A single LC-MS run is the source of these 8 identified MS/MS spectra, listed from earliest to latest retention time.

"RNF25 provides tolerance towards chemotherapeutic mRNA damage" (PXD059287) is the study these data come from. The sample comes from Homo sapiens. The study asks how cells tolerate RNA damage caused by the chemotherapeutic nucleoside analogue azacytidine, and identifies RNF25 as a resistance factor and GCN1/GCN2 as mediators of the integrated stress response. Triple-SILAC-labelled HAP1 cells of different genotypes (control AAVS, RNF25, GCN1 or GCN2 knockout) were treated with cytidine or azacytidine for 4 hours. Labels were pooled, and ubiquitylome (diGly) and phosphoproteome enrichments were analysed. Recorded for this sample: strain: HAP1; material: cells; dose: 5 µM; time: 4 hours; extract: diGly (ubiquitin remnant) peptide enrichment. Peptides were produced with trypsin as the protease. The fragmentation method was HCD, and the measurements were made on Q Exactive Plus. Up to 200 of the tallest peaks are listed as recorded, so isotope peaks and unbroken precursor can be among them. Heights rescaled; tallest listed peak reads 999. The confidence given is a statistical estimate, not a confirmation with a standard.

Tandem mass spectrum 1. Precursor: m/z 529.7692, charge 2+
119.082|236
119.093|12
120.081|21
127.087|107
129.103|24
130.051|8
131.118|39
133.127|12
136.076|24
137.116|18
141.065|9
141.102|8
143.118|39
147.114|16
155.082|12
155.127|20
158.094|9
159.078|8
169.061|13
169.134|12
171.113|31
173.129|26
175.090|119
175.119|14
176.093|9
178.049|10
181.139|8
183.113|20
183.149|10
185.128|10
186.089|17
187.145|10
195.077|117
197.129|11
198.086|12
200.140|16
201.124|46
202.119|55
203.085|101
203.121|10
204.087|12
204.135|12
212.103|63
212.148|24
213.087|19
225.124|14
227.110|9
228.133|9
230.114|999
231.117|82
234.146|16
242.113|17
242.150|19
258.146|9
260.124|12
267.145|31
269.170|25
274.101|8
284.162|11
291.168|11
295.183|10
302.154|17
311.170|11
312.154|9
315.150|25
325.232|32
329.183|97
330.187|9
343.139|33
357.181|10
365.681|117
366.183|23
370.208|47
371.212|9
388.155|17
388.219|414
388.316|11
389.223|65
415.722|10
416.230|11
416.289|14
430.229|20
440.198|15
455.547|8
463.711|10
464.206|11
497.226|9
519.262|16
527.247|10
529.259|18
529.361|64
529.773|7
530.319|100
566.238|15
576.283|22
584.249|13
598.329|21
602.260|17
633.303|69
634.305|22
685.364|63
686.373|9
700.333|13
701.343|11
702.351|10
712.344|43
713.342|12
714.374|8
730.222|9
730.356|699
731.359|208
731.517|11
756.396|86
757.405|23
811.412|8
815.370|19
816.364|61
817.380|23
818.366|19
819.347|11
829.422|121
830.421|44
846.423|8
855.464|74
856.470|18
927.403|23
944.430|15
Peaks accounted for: 147.114: y1, 234.146: y2, 291.168: y3, 388.219: y4, 519.262: y5, 576.283: y6, 633.303: y7, 730.356: y8, 365.681: y8²⁺, 829.422: y9, 230.114: b2, 329.183: b3, 129.103: y1-H2O, 370.208: y4-H2O, 712.344: y8-H2O, 811.412: y9-H2O, 212.103: b2-H2O, 213.087: b2-NH3, 311.170: b3-H2O, 312.154: b3-NH3, 202.119: a2, 529.773: precursor²⁺, 127.087: int. PG-CO, 155.082: int. PG, 169.134: int. VP-CO, 197.129: int. VP, 200.140: int. QV-CO, 228.133: int. QV, 242.113: int. PGS, 440.198: int. PGGMP, 203.121: a2 iso1, 231.117: b2 iso1, 330.187: b3 iso1, 366.183: y8²⁺ iso1, 371.212: y4-H2O iso1, 389.223: y4 iso1, 634.305: y7 iso1, 713.342: y8-H2O iso1, 731.359: y8 iso1, 830.421: y9 iso1
Ranked matches:
1. TQVPGGMPGSK | almost certain, 99%
Monoisotopic mass: 1057.5226 Da
Source protein: Zinc finger protein 516 (ZNF516, Q92618)
Observed mass: 1057.524 Da

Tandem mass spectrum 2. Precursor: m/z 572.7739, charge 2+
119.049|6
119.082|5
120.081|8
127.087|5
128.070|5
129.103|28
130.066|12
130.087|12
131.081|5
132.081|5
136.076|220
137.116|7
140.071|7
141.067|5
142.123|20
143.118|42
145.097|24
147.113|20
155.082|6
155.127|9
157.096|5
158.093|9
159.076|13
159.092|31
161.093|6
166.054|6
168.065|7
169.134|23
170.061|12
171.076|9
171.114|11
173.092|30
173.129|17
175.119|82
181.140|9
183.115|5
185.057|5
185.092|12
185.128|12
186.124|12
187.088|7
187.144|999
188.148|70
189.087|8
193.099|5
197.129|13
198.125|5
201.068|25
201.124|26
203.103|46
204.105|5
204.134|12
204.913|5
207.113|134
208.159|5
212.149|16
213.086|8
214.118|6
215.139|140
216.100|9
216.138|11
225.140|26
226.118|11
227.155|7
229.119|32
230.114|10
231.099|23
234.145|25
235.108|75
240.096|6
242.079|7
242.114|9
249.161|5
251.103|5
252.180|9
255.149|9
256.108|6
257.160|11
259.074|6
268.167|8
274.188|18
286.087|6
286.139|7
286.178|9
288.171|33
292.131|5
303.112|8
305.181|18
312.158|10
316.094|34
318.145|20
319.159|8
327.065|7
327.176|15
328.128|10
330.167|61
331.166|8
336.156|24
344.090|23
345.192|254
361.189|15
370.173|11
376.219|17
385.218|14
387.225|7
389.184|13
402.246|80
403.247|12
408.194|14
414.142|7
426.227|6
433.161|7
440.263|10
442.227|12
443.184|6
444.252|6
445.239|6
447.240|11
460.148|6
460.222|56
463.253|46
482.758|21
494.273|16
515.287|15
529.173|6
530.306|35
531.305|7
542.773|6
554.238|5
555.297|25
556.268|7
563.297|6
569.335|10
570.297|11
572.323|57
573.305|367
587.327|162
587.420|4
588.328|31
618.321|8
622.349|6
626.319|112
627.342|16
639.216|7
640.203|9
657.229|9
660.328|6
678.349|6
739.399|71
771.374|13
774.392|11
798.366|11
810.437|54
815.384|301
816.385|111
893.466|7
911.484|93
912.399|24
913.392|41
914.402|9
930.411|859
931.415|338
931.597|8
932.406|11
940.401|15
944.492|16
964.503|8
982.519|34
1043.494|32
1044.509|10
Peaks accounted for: 175.119: y1, 274.188: y2, 402.246: y4, 530.306: y5, 587.327: y6, 815.384: y7, 408.194: y7²⁺, 930.411: y8, 1043.494: y9, 215.139: b2, 330.167: b3, 158.093: y1-NH3, 257.160: y2-NH3, 385.218: y4-NH3, 570.297: y6-NH3, 912.399: y8-H2O, 913.392: y8-NH3, 197.129: b2-H2O, 312.158: b3-H2O, 187.144: a2, 143.118: int. AV-CO, 171.114: int. AV, 201.124: int. LD-CO, 229.119: int. LD, 286.087: int. C[+125.0477]G, 316.094: int. DC[+125.0477]-CO, 344.090: int. DC[+125.0477], 414.142: int. C[+125.0477]GQ, 529.173: int. DC[+125.0477]GQ, 188.148: a2 iso1, 403.247: y4 iso1, 531.305: y5 iso1, 588.328: y6 iso1, 816.385: y7 iso1, 914.402: y8-NH3 iso1, 931.415: y8 iso1
Ranked matches:
1. TLDC[+125.0477]GQGAVR | highly likely, 90%
Source protein: WD repeat domain-containing protein 83 (WDR83, Q9BRX9)
Observed mass: 1143.533 Da

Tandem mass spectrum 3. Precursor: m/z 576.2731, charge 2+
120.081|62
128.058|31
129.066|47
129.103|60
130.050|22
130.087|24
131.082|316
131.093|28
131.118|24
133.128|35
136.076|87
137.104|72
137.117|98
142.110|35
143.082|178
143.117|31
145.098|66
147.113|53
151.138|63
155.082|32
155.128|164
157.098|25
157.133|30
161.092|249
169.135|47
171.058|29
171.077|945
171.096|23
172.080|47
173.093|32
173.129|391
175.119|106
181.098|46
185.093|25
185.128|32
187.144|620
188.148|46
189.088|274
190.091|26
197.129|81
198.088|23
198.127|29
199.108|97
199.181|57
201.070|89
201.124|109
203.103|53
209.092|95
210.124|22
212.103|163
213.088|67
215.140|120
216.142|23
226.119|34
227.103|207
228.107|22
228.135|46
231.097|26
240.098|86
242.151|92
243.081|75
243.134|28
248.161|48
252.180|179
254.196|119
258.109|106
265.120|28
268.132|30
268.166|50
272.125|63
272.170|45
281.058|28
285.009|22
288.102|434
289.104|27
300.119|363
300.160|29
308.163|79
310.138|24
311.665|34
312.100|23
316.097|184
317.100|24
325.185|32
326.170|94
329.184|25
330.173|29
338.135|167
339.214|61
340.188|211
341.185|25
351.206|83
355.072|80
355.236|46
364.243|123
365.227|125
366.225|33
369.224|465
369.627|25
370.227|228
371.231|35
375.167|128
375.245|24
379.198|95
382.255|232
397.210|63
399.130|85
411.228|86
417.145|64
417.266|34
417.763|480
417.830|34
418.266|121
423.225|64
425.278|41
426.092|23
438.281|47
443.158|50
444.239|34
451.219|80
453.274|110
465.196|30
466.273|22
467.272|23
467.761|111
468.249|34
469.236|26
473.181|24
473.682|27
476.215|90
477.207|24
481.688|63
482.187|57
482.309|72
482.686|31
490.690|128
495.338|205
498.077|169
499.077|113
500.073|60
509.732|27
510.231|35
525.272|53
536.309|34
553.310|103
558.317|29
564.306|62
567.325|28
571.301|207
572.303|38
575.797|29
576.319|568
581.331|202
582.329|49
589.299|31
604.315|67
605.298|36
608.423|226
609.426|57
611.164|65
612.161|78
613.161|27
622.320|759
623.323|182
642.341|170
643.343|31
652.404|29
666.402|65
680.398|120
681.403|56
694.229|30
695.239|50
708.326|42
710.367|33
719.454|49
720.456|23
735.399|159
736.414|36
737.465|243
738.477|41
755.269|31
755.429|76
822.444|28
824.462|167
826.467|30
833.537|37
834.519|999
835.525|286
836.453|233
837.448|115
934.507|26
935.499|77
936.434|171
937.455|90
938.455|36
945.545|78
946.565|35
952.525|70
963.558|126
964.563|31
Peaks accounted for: 147.113: y1, 248.161: y2, 411.228: y3, 525.272: y4, 622.320: y5, 311.665: y5²⁺, 735.399: y6, 836.453: y7, 316.097: b2, 417.145: b3, 129.103: y1-H2O, 130.087: y1-NH3, 604.315: y5-H2O, 605.298: y5-NH3, 399.130: b3-H2O, 288.102: a2, 136.076: imm. Y, 289.104: a2 iso1, 317.100: b2 iso1, 623.323: y5 iso1
Ranked matches:
1. SC[+125.0477]TLPNYTK | highly likely, 90%
Source protein: Structural maintenance of chromosomes flexible hinge domain-containing protein 1 (SMCHD1, A6NHR9)
Observed mass: 1150.532 Da

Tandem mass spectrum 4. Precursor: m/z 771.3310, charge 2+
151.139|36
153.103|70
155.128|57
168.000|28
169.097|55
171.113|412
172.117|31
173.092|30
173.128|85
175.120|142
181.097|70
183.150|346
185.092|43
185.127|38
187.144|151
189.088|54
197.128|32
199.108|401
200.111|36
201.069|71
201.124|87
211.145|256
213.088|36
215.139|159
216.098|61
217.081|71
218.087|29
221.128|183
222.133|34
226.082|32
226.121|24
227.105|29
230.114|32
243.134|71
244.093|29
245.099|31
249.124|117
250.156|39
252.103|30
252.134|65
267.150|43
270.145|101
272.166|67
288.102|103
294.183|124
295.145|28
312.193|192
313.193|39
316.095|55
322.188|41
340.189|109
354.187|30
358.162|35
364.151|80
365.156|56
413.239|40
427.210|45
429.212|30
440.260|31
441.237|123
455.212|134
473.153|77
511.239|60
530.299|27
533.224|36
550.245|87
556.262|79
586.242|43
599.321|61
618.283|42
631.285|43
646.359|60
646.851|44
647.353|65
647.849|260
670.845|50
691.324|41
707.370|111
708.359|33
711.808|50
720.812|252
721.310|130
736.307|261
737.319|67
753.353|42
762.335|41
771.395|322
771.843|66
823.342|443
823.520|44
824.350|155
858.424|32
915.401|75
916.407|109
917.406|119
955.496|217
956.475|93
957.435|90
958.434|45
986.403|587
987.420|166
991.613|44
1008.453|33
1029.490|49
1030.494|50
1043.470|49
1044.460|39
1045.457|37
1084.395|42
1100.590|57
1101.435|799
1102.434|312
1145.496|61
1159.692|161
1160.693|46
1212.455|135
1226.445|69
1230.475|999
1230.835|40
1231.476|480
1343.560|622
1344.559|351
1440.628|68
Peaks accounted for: 175.120: y1, 322.188: y2, 550.245: y3, 736.307: y5, 823.342: y6, 986.403: y7, 1101.435: y8, 1230.475: y9, 1343.560: y10, 720.812: y11²⁺, 199.108: b2, 312.193: b3, 441.237: b4, 556.262: b5, 533.224: y3-NH3, 1212.455: y9-H2O, 711.808: y11-H2O²⁺, 181.097: b2-H2O, 294.183: b3-H2O, 171.113: a2, 413.239: a4, 762.335: precursor-H2O²⁺, 183.150: int. PL-CO, 211.145: int. PL, 215.139: int. LE-CO, 243.134: int. LE, 340.189: int. PLE, 358.162: int. LED, 455.212: int. PLED, 172.117: a2 iso1, 200.111: b2 iso1, 313.193: b3 iso1, 721.310: y11²⁺ iso1, 824.350: y6 iso1, 1102.434: y8 iso1, 1231.476: y9 iso1, 1344.559: y10 iso1
Ranked matches:
1. TPLEDYSGEC[+125.0477]FR | highly likely, 90%
Source protein: Probable ATP-dependent RNA helicase DHX37 (DHX37, Q8IY37)
Observed mass: 1540.647 Da

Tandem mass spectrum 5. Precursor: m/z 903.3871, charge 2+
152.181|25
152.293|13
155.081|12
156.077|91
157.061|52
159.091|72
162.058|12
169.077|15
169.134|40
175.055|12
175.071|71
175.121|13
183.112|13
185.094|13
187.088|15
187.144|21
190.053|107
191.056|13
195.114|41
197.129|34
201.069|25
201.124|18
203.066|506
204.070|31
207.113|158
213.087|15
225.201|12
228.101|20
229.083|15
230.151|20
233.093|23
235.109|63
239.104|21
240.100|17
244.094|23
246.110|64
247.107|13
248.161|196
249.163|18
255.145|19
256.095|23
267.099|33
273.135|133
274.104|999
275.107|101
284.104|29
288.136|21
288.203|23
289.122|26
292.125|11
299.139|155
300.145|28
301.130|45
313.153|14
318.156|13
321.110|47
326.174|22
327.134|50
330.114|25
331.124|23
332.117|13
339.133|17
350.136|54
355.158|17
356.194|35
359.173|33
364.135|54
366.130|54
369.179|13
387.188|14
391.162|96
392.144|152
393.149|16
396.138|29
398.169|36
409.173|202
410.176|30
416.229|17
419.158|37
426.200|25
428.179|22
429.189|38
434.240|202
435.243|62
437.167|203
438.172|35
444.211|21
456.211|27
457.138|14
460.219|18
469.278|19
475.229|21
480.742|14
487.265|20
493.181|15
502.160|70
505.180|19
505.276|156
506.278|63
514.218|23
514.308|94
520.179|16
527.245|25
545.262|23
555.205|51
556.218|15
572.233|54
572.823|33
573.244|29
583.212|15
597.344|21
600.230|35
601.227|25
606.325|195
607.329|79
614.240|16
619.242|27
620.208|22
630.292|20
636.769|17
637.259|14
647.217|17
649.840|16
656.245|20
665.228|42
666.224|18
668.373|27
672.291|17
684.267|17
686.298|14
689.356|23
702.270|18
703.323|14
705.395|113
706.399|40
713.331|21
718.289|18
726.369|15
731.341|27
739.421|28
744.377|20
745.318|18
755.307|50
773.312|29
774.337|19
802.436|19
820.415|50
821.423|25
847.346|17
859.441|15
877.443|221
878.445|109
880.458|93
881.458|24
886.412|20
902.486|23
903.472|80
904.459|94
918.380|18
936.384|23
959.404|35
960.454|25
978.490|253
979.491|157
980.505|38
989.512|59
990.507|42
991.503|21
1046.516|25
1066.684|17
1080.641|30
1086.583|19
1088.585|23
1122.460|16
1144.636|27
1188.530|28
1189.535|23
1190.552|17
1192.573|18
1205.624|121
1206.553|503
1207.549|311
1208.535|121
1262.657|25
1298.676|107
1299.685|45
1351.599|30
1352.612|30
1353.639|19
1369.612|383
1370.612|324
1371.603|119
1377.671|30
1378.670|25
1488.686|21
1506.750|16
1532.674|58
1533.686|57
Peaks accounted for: 248.161: y2, 434.240: y3, 505.276: y4, 606.325: y5, 705.395: y6, 820.415: y7, 877.443: y8, 978.490: y9, 1206.553: y10, 1369.612: y11, 1532.674: y12, 203.066: b2, 274.104: b3, 437.167: b4, 600.230: b5, 230.151: y2-H2O, 416.229: y3-H2O, 487.265: y4-H2O, 480.742: y9-H2O²⁺, 1188.530: y10-H2O, 1351.599: y11-H2O, 256.095: b3-H2O, 419.158: b4-H2O, 175.071: a2, 246.110: a3, 409.173: a4, 572.233: a5, 183.112: int. VT-H2O, 201.124: int. VT, 207.113: int. AY-CO, 235.109: int. AY, 288.136: int. WT, 299.139: int. YY-CO, 327.134: int. YY, 330.114: int. C[+125.0477]T, 350.136: int. DAY, 359.173: int. TAW, 387.188: int. DVTA, 398.169: int. AYY, 460.219: int. TAWT, 502.160: int. C[+125.0477]TGD, 159.091: imm. W, 204.070: b2 iso1, 249.163: y2 iso1, 275.107: b3 iso1, 300.145: int. YY-CO iso1, 410.176: a4 iso1, 435.243: y3 iso1, 438.172: b4 iso1, 506.278: y4 iso1, 607.329: y5 iso1, 706.399: y6 iso1, 821.423: y7 iso1, 878.445: y8 iso1, 979.491: y9 iso1, 1189.535: y10-H2O iso1, 1207.549: y10 iso1, 1352.612: y11-H2O iso1, 1370.612: y11 iso1, 1533.686: y12 iso1
Ranked matches:
1. SDAYYC[+125.0477]TGDVTAWTK | highly likely, 90%
Source protein: Poly [ADP-ribose] polymerase 1 (PARP1, P09874)
Observed mass: 1804.760 Da

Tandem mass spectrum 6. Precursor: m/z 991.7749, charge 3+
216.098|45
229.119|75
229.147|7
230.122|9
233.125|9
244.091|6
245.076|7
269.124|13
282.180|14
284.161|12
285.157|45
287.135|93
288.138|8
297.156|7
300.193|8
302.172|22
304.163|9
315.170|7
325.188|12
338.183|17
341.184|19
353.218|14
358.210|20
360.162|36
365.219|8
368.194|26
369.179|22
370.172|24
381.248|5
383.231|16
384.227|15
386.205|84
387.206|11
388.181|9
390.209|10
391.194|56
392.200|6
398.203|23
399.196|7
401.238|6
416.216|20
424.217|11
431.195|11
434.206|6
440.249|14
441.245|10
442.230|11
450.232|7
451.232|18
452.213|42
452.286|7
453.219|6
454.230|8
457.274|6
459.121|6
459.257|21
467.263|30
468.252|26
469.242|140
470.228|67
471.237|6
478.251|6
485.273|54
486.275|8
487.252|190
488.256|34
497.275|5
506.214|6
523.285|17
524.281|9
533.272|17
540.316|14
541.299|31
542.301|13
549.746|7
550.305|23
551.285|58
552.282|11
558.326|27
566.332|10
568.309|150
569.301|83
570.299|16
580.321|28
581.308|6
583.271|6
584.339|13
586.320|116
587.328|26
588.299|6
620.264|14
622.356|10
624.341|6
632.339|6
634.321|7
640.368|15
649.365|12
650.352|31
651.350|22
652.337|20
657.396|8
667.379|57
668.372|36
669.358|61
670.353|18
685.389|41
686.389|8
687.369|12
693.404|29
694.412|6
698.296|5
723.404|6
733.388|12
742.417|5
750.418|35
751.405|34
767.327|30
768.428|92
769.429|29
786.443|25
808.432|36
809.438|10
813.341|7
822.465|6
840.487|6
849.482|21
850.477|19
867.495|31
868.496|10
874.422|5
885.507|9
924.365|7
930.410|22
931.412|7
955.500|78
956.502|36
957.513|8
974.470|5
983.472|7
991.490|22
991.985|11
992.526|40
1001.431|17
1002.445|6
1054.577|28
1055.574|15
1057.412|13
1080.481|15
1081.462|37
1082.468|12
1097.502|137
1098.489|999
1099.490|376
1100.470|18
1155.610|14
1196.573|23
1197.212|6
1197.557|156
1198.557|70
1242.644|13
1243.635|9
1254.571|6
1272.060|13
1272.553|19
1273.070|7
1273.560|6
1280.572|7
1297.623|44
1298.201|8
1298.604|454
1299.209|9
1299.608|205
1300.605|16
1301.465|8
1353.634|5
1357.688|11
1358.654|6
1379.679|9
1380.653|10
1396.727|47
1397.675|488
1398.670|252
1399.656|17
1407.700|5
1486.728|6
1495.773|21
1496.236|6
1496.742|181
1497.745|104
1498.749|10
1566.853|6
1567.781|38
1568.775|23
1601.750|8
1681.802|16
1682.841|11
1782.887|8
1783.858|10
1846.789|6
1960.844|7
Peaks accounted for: 338.183: y2, 580.321: y3, 693.404: y4, 808.432: y5, 955.500: y6, 478.251: y6²⁺, 1054.577: y7, 1155.610: y8, 1242.644: y9, 1357.688: y10, 1486.728: y11, 1601.750: y12, 1960.844: y15, 1272.060: y20²⁺, 229.119: b2, 360.162: b3, 431.195: b4, 569.301: y8-H2O²⁺, 230.122: b2 iso1, 694.412: y4 iso1, 809.438: y5 iso1, 956.502: y6 iso1, 957.513: y6 iso2, 1055.574: y7 iso1, 1272.553: y20²⁺ iso1
Ranked matches:
1. VEMAPLNEEDDEDEDSTVFDIK[GG]YR | highly likely, 90%
Monoisotopic mass: 2972.2869 Da
Source protein: Membrane protein FAM174B (FAM174B, Q3ZCQ3)
Observed mass: 2972.303 Da
Probably co-isolated: TVTNAVVTVPAYFNDSQR, charge 2, m/z 991.50; its peaks: 302.172: b3, 390.209: y3, 416.216: b4, 487.252: b5, 586.320: b6, 685.389: b7, 885.507: b9, 1097.502: y9, 1196.573: y10, 1297.623: y11

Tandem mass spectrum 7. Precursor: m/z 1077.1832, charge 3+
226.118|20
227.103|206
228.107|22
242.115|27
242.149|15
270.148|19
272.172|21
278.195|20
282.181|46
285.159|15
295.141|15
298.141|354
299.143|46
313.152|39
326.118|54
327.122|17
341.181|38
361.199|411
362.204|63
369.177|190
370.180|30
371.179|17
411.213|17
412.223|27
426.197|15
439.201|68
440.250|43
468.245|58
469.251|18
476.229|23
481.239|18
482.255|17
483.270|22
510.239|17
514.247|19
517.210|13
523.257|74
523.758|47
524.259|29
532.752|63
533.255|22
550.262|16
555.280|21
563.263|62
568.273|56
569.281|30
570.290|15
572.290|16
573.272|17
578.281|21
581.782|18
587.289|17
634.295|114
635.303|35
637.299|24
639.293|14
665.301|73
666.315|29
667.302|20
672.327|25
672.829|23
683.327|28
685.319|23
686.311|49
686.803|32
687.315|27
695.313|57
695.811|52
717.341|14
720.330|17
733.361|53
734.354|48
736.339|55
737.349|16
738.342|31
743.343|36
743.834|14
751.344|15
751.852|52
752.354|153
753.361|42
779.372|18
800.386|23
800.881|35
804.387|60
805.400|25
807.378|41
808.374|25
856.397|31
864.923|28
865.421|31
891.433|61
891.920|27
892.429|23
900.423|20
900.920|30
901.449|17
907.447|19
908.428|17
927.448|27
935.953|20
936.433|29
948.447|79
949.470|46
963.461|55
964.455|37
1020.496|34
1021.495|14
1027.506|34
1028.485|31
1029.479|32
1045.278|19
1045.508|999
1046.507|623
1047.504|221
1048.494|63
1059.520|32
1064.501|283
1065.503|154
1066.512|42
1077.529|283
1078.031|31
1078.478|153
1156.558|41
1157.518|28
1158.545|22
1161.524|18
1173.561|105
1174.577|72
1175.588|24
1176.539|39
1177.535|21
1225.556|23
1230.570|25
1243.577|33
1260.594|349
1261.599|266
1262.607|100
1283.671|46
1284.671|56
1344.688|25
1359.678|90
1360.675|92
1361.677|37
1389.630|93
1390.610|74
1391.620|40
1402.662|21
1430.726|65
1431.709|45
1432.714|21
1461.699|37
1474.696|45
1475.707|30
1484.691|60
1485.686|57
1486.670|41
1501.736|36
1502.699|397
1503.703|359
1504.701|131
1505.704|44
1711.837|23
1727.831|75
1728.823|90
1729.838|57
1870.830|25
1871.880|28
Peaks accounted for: 361.199: y2, 476.229: y3, 563.263: y4, 634.295: y5, 733.361: y6, 804.387: y7, 891.433: y8, 948.447: y9, 1045.508: y10, 523.257: y10²⁺, 1173.561: y11, 587.289: y11²⁺, 1260.594: y12, 1359.678: y13, 1430.726: y14, 1501.736: y15, 1727.831: y17, 481.239: b5, 568.273: b6, 752.354: b8, 963.461: b10, 1064.501: b11, 1389.630: b13, 1502.699: b14, 1728.823: b16, 1870.830: b18, 1027.506: y10-H2O, 1028.485: y10-NH3, 514.247: y10-H2O²⁺, 1156.558: y11-NH3, 578.281: y11-H2O²⁺, 1243.577: y12-NH3, 807.378: y16-NH3²⁺, 1230.570: y23-H2O²⁺, 550.262: b6-H2O, 734.354: b8-H2O, 1484.691: b14-H2O, 1474.696: a14, 226.118: int. PQ, 227.103: int. PE, 242.115: int. PGS, 242.149: int. AAV, 295.141: int. PNT-H2O, 298.141: int. PEA, 313.152: int. PNT, 326.118: int. PC[+125.0477], 369.177: int. SPSP, 426.197: int. PGSPS, 439.201: int. PC[+125.0477]L, 468.245: int. PEAAV, 555.280: int. PEAAVS, 665.301: int. PC[+125.0477]LPE, 736.339: int. PC[+125.0477]LPEA, 751.344: int. PNTPC[+125.0477]L, 228.107: int. PE iso1, 299.143: int. PEA iso1, 327.122: int. PC[+125.0477] iso1, 362.204: y2 iso1, 370.180: int. SPSP iso1, 469.251: int. PEAAV iso1, 523.758: y10²⁺ iso1, 524.259: y10²⁺ iso2, 569.281: b6 iso1, 635.303: y5 iso1, 737.349: int. PC[+125.0477]LPEA iso1, 753.361: b8 iso1, 892.429: y8 iso1, 1046.507: y10 iso1, 1047.504: y10 iso2, 1065.503: b11 iso1, 1066.512: b11 iso2, 1261.599: y12 iso1, 1262.607: y12 iso2, 1360.675: y13 iso1, 1361.677: y13 iso2, 1475.707: a14 iso1, 1485.686: b14-H2O iso1, 1503.703: b14 iso1, 1504.701: b14 iso2, 1505.704: b14 iso3, 1729.838: b16 iso1
Ranked matches:
1. TPQPGSPSPNTPC[+125.0477]LPEAAVSQPGSAVASDWR | highly likely, 90%
Source protein: Telomere length regulation protein TEL2 homolog (TELO2, Q9Y4R8)
Observed mass: 3228.528 Da

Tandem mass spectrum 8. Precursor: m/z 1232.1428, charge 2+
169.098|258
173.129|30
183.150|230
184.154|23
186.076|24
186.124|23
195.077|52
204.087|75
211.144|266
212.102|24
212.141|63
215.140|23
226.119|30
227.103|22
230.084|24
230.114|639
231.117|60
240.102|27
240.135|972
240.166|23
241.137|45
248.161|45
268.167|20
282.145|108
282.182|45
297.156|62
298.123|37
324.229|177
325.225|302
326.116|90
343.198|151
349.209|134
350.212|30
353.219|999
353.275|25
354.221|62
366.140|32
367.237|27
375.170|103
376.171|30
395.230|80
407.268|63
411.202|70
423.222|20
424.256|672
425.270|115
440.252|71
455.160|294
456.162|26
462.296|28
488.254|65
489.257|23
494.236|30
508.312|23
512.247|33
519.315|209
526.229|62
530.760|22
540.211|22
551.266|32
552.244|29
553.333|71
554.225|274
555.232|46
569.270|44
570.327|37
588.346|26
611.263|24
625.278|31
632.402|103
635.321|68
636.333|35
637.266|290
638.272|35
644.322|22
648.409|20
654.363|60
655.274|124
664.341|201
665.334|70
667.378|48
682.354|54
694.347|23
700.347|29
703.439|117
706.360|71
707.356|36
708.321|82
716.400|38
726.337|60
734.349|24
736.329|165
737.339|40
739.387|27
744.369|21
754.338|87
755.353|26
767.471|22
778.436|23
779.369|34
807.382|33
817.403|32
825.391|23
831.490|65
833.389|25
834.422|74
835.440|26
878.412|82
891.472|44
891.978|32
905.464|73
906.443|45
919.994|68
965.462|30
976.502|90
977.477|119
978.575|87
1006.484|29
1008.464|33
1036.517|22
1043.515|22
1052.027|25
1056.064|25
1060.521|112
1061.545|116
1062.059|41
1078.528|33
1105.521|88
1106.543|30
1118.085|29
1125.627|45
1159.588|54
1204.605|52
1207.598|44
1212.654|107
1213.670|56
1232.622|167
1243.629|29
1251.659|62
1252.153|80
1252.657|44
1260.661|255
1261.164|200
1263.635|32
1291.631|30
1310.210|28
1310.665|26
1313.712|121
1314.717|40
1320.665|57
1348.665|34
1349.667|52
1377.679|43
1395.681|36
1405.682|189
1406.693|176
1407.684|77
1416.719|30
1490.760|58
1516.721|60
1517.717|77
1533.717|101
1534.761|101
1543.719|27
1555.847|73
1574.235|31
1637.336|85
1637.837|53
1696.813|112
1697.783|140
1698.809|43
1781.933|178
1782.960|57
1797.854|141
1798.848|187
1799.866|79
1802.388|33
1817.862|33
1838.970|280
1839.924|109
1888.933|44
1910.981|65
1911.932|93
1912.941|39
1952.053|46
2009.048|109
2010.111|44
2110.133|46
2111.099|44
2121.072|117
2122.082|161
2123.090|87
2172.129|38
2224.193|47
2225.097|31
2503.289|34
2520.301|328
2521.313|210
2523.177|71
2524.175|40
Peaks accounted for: 375.170: y2, 488.254: y3, 635.321: y4, 706.360: y5, 834.422: y6, 905.464: y7, 976.502: y8, 1204.605: y10, 1291.631: y11, 1348.665: y12, 1405.682: y13, 1696.813: y15, 1797.854: y16, 2121.072: y19, 230.114: b2, 343.198: b3, 440.252: b4, 553.333: b5, 767.471: b7, 817.403: y6-NH3, 694.347: y13-H2O²⁺, 1516.721: y14-NH3, 1052.027: y19-H2O²⁺, 212.102: b2-H2O, 423.222: b4-NH3, 648.409: b6-H2O, 231.117: b2 iso1, 376.171: y2 iso1, 489.257: y3 iso1, 1349.667: y12 iso1, 1406.693: y13 iso1, 1407.684: y13 iso2, 1517.717: y14-NH3 iso1, 1798.848: y16 iso1, 1799.866: y16 iso2, 2122.082: y19 iso1, 2123.090: y19 iso2
Ranked matches:
1. TQIPILTYQGGSVEAAQAFLC[+125.0477]K | highly likely, 90%
Source protein: D-glutamate cyclase, mitochondrial (DGLUCY, Q7Z3D6)
Observed mass: 2462.271 Da